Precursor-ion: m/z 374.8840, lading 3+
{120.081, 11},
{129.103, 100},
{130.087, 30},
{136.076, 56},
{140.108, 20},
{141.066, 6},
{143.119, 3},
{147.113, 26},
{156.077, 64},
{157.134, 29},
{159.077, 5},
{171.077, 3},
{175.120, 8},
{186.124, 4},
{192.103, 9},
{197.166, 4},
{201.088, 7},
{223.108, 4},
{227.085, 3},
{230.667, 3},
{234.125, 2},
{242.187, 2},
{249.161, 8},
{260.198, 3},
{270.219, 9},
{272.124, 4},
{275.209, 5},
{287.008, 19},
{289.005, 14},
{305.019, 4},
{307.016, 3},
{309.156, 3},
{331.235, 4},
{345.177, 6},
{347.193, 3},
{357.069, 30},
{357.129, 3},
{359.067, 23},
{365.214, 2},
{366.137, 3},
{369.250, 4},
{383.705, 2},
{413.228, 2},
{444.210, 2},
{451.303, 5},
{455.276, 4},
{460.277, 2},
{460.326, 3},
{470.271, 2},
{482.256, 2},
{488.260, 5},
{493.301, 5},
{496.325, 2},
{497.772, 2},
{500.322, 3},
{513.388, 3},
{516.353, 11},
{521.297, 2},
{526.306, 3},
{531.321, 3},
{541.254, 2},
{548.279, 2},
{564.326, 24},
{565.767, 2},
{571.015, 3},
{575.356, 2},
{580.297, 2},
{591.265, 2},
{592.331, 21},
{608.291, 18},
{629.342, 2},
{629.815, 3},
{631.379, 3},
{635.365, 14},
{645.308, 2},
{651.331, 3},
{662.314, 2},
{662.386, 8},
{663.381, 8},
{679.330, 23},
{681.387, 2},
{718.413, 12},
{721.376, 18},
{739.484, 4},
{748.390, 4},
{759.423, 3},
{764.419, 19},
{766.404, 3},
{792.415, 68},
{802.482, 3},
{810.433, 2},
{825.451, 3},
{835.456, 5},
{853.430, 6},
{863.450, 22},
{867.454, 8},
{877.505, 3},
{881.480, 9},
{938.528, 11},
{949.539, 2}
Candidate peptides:
1. ALNRHAEALK (high, 99%)
Elemental formula: C48H83N17O14; Theoretical neutral mass: 1121.6305 Da; Error: -0.3 ppm; Explained intensity: 38%; Backbone bonds with an ion: 8 of 9; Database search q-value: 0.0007; Species: Homo sapiens; Residues the ladder does not order: N3-R4
Peak identities: 129.103 is y1-H2O+, 130.087 is y1-NH3+, 147.113 is y1+, 157.134 is a2+, 242.187 is y2-H2O+, 260.198 is y2+, 272.124 is int(AEA), 331.235 is y3+, 455.276 is b4+, 460.277 is y4+, 521.297 is int(LNRH), 526.306 is y9++, 531.321 is y5+, 592.331 is b5+, 663.381 is b6+, 764.419 is a7+, 792.415 is b7+, 835.456 is a8+, 863.450 is b8+, 938.528 is y8+

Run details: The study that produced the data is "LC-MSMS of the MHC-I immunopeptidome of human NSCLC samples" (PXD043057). The sample was obtained from Homo sapiens. Sample details: material: lung tumor tissue; clinical group: non-small cell lung carcinoma; extract: MHC class I immunoprecipitation (W6/32), eluted peptides. The peptides went into the measurement without being digested by a protease. Mass spectrometer used: orbitrap.